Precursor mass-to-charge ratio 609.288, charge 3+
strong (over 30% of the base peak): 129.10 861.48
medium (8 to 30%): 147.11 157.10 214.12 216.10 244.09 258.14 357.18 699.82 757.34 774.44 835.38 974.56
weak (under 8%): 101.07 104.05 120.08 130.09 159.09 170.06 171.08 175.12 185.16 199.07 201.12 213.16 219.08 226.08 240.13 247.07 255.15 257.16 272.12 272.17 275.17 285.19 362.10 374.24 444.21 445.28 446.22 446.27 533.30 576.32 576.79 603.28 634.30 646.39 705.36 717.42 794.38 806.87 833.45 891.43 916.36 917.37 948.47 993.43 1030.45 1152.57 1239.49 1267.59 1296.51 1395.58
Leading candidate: GVGVDMDGFDKEMAVQK
Assignment confidence: 99%
Modifications: none
Molecular formula: C77H124N20O27S2
Theoretical neutral mass: 1824.8386 Da
Backbone bonds with an ion: 14 of 16
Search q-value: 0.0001
Measured neutral mass: 1824.842 Da
Annotated peaks: imm. Q = 101.07, imm. M = 104.05, imm. F = 120.08, a2 = 129.10, y1-NH3 = 130.09, y1 = 147.11, b2 = 157.10, b3 = 214.12, int(DM-CO) = 219.08, int(DM) = 247.07, y2-H2O = 257.16, y2-NH3 = 258.14, int(GVD) = 272.12, y2 = 275.17, int(DMD) = 362.10, y3 = 374.24, y4 = 445.28, y5 = 576.32, y10 2+ = 576.79, prec-H2O 3+ = 603.28, y11 2+ = 634.30, y12 2+ = 699.82, y6 = 705.36, y13 2+ = 757.34, y14 2+ = 806.87, y7 = 833.45, y15 2+ = 835.38, y8 = 948.47, y10 = 1152.57, y11 = 1267.59

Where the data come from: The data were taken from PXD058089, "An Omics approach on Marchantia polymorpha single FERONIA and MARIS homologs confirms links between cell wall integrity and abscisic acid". Organism: Marchantia polymorpha. Sample conditions: run type: fraction series; material: thallus with rhizoids; pooled conditions: Tak-1, Tak-2, Mpfer-1, Mpmri-1; extract: strong cation exchange fractionation; fraction: SCX fraction 5. Peptides were produced with trypsin as the protease. Instrument and fragmentation method: Q Exactive Plus, HCD.